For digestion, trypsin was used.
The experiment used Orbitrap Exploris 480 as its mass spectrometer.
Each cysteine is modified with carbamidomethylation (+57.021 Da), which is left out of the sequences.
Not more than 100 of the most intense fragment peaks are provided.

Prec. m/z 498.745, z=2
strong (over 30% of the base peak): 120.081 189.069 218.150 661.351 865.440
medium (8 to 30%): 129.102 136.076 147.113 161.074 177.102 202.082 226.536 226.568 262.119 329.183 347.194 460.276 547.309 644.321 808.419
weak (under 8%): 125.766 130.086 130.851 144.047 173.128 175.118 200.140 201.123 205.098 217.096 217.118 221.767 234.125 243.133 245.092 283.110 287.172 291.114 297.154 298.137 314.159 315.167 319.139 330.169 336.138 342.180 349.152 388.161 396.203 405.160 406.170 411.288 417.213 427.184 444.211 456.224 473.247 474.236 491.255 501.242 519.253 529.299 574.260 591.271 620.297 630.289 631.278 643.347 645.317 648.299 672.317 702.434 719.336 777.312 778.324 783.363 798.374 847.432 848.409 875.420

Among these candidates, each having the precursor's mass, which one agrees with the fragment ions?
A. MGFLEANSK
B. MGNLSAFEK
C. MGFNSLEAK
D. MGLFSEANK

MGFNSLEAK, candidate C. Matched fragment ions of the b and y series: 6 for A, 5 for B, 10 for C and 4 for D.

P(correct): 99%
Identified fragments: y1 (147.113), y2 (218.150), y3 (347.194), y4 (460.276), y5 (547.309), y6 (661.351), y7 (808.419), y8 (865.440), b2 (189.069), b3 (336.138), y1-H2O (129.102), y1-NH3 (130.086), y2-H2O (200.140), y2-NH3 (201.123), y3-H2O (329.183), y3-NH3 (330.169), y5-H2O (529.299), y6-H2O (643.347), y6-NH3 (644.321), y7-NH3²⁺ (396.203), y8-H2O (847.432), y8-NH3 (848.409), a2 (161.074), internal GF-CO (177.102), internal NS (202.082), internal GF (205.098), internal FN-CO (234.125), internal LE (243.133), internal FN (262.119), internal NSL-H2O (297.154), internal NSL (315.167), internal GFN (319.139), internal FNS (349.152), internal GFNS (406.170), internal NSLE (444.211), F immonium (120.081)